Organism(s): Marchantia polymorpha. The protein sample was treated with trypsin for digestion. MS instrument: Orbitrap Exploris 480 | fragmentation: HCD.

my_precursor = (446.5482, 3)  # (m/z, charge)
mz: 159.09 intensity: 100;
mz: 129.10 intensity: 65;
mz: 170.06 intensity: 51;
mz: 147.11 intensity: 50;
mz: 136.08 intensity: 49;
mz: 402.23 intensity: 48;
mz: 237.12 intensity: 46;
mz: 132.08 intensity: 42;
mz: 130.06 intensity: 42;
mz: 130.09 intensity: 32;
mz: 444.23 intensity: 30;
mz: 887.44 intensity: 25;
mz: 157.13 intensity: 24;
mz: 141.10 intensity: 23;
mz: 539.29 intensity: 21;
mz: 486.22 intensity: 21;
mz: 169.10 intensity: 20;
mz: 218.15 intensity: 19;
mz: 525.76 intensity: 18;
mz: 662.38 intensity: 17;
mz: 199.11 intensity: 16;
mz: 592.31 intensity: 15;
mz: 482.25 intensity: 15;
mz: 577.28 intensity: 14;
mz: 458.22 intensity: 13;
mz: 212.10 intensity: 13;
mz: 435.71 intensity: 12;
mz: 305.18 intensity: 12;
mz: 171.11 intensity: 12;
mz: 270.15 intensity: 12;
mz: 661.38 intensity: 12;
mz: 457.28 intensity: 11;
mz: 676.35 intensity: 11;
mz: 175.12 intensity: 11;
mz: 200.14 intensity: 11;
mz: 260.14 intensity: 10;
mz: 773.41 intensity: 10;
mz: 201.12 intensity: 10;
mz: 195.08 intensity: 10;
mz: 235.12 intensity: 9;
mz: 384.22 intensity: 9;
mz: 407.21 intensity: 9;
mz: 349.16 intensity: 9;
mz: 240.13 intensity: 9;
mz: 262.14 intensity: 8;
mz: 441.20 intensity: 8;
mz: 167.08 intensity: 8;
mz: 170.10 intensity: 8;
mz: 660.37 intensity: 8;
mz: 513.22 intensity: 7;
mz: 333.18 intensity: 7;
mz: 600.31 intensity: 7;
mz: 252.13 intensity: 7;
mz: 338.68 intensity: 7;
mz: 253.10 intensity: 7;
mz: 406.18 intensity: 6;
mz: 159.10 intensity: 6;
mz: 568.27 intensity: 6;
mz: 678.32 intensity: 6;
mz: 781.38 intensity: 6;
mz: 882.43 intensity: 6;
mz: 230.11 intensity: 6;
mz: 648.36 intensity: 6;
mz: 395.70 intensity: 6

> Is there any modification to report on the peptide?
No, nothing to report.

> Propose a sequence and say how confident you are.
WTYPNHHPSAK [confident]

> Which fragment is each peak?
imm(W) (159.09), y1-H2O (129.10), y1 (147.11), imm(Y) (136.08), y4 (402.23), y1-NH3 (130.09), y8(2+) (444.23), y8 (887.44), y5 (539.29), PNHH internal (486.22), y2 (218.15), y9(2+) (525.76), PN internal (212.10), y8-NH3(2+) (435.71), y3 (305.18), y5(2+) (270.15), y6 (676.35), y2-H2O (200.14), a2 (260.14), y2-NH3 (201.12), HP internal (235.12), y4-H2O (384.22), PNH internal (349.16), y6(2+) (338.68), y7(2+) (395.70)